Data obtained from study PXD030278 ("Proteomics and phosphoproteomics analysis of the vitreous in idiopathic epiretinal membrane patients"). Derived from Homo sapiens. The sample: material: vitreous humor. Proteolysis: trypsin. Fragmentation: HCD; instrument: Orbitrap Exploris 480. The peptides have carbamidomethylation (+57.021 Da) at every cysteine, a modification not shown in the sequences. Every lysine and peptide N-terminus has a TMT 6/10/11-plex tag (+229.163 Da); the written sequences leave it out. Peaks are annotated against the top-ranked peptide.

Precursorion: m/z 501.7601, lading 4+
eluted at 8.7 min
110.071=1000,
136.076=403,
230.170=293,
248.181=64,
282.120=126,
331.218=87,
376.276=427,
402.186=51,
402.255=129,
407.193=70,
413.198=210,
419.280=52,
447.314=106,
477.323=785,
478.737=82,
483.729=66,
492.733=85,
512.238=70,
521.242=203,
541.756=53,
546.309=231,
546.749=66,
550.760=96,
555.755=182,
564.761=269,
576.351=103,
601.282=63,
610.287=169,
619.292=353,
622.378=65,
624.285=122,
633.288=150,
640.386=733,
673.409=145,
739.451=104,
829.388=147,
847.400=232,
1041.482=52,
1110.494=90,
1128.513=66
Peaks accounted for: none made
Putative peptide: no confident match